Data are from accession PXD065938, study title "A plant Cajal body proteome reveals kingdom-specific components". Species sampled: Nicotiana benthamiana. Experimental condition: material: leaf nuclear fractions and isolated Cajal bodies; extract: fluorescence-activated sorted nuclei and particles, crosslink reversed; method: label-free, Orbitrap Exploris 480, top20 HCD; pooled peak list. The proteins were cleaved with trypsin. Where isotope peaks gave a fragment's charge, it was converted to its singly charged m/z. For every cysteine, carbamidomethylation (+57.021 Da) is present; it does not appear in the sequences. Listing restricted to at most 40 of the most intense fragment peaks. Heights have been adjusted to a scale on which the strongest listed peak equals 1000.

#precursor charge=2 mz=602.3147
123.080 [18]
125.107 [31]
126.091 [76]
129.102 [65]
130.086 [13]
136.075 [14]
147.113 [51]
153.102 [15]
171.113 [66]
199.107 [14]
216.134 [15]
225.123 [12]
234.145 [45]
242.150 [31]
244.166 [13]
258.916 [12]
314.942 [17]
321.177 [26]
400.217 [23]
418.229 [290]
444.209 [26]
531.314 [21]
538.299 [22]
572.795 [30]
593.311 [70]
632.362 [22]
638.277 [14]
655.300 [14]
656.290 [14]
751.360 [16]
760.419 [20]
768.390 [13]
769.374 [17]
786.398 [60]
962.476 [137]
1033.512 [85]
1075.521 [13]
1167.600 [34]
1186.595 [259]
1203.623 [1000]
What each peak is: y1 +K 147.113, y2 +S 234.145, y3 +S 321.177, y4 +P 418.229, y5 +L 531.314, y6 +T 632.362, y7 +Q 760.419, y9 +SD 962.476, y10 +A 1033.512, b1 +(+42.01)-K 171.113, b2 +A 242.150, b4 +SD 444.209, b7 +QTL 786.398, y1-H2O 129.102, y1-NH3 130.086, y2-H2O 216.134, y4-H2O 400.217, b2-NH3 225.123, b6-H2O 655.300, b6-NH3 656.290, b7-H2O 768.390, b7-NH3 769.374, precursor-H2O^2 593.311, precursor 1203.623
Best candidate: (+42.01)-KASDQTLPSSK
Confidence in the match: probable, 90%
Close rivals: -
PTMs: acetylation on the N-terminus; Formula: C50H86N14O20; Intensity explained: 78%; Bond coverage: 9 of 10; Stretches of unproven order: S3-D4